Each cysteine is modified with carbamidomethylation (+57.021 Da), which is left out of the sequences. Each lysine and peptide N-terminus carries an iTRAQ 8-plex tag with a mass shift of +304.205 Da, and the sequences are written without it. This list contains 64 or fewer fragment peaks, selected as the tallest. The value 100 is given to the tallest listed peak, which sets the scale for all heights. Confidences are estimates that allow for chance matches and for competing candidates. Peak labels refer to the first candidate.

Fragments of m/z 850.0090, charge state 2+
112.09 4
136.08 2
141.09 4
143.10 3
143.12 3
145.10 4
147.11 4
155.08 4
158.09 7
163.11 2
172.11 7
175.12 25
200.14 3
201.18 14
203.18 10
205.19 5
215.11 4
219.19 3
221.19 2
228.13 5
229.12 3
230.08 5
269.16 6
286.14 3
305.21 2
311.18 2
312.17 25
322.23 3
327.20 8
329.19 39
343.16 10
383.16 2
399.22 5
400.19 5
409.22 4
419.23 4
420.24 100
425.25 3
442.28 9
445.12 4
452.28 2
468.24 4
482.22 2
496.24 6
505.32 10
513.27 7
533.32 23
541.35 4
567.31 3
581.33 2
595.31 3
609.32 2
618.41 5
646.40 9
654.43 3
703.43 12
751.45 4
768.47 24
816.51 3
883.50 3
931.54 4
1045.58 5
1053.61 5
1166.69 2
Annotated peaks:
175.12,y1 +R
329.19,y3 +PG
442.28,y4 +I
541.35,y5 +V
654.43,y6 +L
768.47,y7 +N
883.50,y8 +D
1053.61,y10 +GI
1166.69,y11 +I
420.24,b1 +D
533.32,b2 +L
646.40,b3 +I
703.43,b4 +G
816.51,b5 +I
931.54,b6 +D
1045.58,b7 +N
158.09,y1-NH3
215.11,y2-NH3
311.18,y3-H2O
312.17,y3-NH3
425.25,y4-NH3
751.45,y7-NH3
505.32,a2
618.41,a3
155.08,int PG
200.14,int NL-CO
228.13,int NL
229.12,int ID
230.08,int DN
286.14,int GID
327.20,int NLV
343.16,int IDN
399.22,int IGID
400.19,int GIDN
112.09,imm(R-NH3)
305.21,intact tag
Leading candidate: DLIGIDNLVIPGR
Est. probability: 0.99
Mods: only the fixed ones
Formula: C69[13C]7H131N20[15N]O22
Mass error: +3.0 ppm
Share of listed intensity explained: 77%
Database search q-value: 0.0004
Neutral mass: 1698.003 Da

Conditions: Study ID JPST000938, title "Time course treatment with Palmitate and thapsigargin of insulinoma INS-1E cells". The sample was obtained from Rattus rattus. Sample details: material: INS-1E insulinoma cells; strain: INS-1E. enzyme=trypsin. Precursors were fragmented using HCD; instrument: LTQ Orbitrap Velos.